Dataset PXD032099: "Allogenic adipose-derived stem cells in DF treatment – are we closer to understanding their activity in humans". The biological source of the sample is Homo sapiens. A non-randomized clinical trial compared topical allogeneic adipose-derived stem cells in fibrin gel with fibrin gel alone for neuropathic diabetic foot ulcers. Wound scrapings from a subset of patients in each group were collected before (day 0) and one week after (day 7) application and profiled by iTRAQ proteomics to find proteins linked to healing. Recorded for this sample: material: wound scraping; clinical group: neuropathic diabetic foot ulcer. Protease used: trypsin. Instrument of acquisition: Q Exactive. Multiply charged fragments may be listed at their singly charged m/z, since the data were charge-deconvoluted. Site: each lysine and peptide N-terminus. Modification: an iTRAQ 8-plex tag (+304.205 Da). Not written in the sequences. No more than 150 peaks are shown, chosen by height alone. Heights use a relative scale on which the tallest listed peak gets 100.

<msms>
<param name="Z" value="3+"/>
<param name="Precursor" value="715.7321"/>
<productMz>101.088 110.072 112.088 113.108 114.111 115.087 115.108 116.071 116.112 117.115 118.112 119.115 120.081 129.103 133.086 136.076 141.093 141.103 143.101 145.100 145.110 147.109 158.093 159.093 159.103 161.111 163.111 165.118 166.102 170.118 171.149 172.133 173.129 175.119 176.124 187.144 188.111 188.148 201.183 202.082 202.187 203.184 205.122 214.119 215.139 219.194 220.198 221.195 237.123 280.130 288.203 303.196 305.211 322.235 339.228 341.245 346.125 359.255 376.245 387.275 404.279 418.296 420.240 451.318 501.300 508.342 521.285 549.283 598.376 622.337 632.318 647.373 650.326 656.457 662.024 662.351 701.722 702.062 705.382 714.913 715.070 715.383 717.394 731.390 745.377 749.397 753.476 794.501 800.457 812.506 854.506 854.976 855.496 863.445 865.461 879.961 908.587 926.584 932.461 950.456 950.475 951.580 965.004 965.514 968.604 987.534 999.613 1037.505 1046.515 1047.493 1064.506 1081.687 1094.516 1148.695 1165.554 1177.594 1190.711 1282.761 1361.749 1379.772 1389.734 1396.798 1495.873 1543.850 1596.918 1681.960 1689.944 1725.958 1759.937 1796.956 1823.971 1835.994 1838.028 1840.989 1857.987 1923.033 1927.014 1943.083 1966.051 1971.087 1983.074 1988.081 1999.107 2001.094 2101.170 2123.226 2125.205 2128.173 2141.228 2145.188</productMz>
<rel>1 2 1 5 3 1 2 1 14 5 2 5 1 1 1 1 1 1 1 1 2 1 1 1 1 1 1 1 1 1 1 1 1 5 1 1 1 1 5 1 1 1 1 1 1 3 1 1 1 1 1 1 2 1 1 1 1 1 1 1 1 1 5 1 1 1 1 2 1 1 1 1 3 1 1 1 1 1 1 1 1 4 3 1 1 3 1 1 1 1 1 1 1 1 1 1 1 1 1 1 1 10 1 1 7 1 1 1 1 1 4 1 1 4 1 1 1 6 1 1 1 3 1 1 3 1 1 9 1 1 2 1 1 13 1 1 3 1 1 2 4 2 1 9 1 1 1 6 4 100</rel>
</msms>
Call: DETVNSNIPTNLRVLR [confident, 99%]
PTMs: only the fixed ones
Molecular formula: C84[13C]7H157N28[15N]O30
Backbone bonds with an ion: 12 of 15
Measured neutral mass: 2144.174 Da
Ion assignments:
precursor+ 2145.188
reporter 116.112
b14-NH3+ 1840.989
y8-NH3+ 951.580
y15+ 1725.958
y8+ 968.604
y11+ 1282.761
reporter 113.108
b1+ 420.240
reporter 117.115
y1+ 175.119
reporter 119.115
b7+ 1064.506
reporter 114.111
y12+ 1396.798
b4+ 749.397
y14+ 1596.918
b3+ 650.326
reporter 115.108
b2+ 549.283
b15+ 1971.087
reporter 118.112
tag ion 305.211
y13+ 1495.873
b4-H2O+ 731.390
y12-NH3+ 1379.772
b6-H2O+ 932.461
y9+ 1081.687
b3-H2O+ 632.318
y15-NH3++ 854.976
b8+ 1177.594
y3+ 387.275
b14+ 1857.987
a15+ 1943.083
y6-NH3+ 753.476
b6+ 950.475
y10++ 598.376
y2+ 288.203
immonium R-NH3 112.088
a3+ 622.337
a2+ 521.285
b7-NH3+ 1047.493
y5+ 656.457
y1-NH3+ 158.093
y1+ iso1 176.124
b5+ 863.445
b13++ 879.961
b7-H2O+ 1046.515